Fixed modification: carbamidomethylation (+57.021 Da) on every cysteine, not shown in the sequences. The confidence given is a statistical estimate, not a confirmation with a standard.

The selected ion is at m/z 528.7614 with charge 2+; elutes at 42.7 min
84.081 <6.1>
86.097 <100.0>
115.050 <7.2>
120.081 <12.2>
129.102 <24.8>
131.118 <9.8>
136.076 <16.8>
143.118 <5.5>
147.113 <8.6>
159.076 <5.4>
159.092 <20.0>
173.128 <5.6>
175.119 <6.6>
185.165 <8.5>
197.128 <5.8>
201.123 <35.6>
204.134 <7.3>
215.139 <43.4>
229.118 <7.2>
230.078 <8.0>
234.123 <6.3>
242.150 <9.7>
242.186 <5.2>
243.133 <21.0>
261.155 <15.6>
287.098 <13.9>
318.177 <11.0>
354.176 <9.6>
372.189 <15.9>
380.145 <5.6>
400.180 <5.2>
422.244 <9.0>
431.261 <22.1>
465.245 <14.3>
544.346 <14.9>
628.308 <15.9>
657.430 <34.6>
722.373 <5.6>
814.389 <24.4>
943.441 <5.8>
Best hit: IEWYFNGK
Match confidence: 99%
Modifications: none; Formula: C52H69N11O13; Error: +0.6 ppm; Share of listed intensity explained: 53%; Backbone bonds with an ion: 6 of 7; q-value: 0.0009; Source protein: Titin (PSYICH_LOCUS13344, A0A9P0D1M7); Protein positions: 1037-1044; Protein's organism: Psylliodes chrysocephalus
What each peak is:
| m/z | ion |
|---|---|
| 84.081 | immonium K-NH3 |
| 86.097 | immonium L/I |
| 120.081 | immonium F |
| 129.102 | y1-H2O |
| 136.076 | immonium Y |
| 147.113 | y1 |
| 159.092 | immonium W |
| 204.134 | y2 |
| 215.139 | a2 |
| 243.133 | b2 |
| 318.177 | y3 |
| 465.245 | y4 |
| 628.308 | y5 |
| 814.389 | y6 |

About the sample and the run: The sample comes from Psylliodes chrysocephalus. Conditions of this sample: material: whole body, adult females (pool of 4). The proteins underwent trypsin digestion. Instrument = Q Exactive; fragmentation = HCD.